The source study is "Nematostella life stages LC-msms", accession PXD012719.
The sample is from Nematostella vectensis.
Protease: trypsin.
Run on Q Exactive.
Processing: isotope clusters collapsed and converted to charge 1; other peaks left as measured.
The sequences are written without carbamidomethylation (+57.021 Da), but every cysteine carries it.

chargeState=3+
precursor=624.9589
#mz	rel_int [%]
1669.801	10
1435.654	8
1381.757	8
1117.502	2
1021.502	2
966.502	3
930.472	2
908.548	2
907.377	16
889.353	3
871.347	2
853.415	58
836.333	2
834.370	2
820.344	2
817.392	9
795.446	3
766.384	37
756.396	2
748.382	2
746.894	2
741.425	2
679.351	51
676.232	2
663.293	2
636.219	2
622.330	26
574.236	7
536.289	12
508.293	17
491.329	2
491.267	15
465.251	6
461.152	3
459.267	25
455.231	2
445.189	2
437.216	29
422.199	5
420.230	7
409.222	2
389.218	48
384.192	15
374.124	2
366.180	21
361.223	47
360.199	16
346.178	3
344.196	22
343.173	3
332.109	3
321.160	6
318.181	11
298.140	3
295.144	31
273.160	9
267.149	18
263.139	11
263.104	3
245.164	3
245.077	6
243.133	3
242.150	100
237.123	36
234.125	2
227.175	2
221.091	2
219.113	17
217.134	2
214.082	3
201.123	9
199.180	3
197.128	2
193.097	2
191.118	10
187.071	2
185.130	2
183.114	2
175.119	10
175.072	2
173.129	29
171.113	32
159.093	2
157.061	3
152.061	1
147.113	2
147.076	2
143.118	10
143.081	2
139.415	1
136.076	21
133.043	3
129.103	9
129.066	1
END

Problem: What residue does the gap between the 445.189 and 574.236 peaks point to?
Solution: Observed 129.047, residue mass 129.043, matched to glutamate (E).

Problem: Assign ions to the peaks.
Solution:
175.119  y1 +R
360.199  y3 +NA
459.267  y4 +V
622.330  y5 +Y
679.351  y6 +G
766.384  y7 +S
853.415  y8 +S
966.502  y9 +L
201.123  b2 +LS
445.189  b4 +DE
574.236  b5 +E
836.333  b7 +FD
343.173  y3-NH3
183.114  b2-H2O
298.140  b3-H2O
889.353  b8-H2O
173.129  a2
332.109  internal SDE
461.152  internal SDEE
136.076  immonium Y

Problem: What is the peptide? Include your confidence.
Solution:
1. LSDEEFDALSSGYVNAR, probability 0.99

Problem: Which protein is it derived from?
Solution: EF-hand domain-containing protein (NEMVEDRAFT_v1g106088, A7S688), residues 116 to 132.

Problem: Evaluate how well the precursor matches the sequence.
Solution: By calculation the m/z is 624.9585, which means an error of +0.6 ppm.

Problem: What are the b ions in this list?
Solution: b2, b4, b5 and b7.